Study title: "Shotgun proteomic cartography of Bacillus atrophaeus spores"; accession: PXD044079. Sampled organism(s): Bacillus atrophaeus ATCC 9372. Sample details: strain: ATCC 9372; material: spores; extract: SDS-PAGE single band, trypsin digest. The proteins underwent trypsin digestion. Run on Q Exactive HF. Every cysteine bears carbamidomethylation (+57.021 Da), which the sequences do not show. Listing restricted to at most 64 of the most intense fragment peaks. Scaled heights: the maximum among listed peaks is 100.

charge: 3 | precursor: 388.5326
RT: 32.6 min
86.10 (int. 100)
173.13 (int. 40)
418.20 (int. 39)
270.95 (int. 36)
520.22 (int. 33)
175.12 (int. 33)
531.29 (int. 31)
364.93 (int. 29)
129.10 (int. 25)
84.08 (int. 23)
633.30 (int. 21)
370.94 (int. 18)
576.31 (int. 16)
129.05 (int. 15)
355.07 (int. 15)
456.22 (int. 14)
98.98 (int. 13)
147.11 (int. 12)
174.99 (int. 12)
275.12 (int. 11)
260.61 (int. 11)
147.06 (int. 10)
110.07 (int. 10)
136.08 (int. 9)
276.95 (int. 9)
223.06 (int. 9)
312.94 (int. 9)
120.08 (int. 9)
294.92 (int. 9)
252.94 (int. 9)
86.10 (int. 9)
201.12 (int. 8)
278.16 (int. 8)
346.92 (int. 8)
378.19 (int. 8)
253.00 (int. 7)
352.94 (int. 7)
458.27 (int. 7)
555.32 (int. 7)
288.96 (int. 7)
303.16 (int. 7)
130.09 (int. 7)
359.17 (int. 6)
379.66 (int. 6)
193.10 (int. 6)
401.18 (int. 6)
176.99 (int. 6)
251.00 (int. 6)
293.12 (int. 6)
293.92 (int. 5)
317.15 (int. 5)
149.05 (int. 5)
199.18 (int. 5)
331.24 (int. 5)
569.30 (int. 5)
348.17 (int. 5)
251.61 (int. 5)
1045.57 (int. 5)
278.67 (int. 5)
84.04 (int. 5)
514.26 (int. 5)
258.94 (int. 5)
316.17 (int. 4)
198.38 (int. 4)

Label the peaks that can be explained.
175.12	y(1)+
418.20	y(3)+
531.29	y(4)+
520.22	b(4)+
260.61	b(4)++
633.30	b(5)+
401.18	y(3)-NH3+
514.26	y(4)-NH3+
456.22	b(4)-CH4SO+
251.61	b(4)-H2O++
569.30	b(5)-CH4SO+
84.04	E-H2O immonium
86.10	L/I immonium

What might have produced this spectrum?
TRM[Oxidation]DLLNER
How sure: 99%